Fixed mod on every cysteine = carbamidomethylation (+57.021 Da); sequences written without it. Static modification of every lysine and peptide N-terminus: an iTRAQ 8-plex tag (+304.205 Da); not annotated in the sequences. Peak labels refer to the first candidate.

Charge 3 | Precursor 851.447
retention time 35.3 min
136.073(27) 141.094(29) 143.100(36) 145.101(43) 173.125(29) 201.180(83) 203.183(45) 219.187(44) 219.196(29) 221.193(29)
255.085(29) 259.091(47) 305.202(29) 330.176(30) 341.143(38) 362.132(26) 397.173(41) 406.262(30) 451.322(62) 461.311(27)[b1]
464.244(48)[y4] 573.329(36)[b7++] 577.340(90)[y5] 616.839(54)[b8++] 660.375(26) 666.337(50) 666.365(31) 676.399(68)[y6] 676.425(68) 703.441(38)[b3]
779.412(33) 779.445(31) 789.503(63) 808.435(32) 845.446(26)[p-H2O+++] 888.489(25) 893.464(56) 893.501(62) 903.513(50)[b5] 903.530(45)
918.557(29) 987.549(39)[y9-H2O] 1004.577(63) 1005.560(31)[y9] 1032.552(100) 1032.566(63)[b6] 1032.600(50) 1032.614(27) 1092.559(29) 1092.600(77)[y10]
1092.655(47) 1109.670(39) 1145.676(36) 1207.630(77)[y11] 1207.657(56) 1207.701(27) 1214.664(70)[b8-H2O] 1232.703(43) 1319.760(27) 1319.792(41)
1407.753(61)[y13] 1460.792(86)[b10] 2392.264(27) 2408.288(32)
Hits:
1) RIEAEELSLDSSEIVITSTR (prob. 0.99)
Chemical formula: C101[13C]7H186N29[15N]O40
Neutral mass: 2551.319 Da
Order not shown by the fragments: I2-E3, A4-E5, S12-I14, T17-R20

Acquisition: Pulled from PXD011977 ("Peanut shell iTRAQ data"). Taxon: Arachis hypogaea. Sample conditions: run type: fraction series; material: shell; extract: high-pH reversed-phase peptide fraction; itraq channels: mixed treatment conditions. Digestion of the proteins employed trypsin. The instrument was TripleTOF 5600.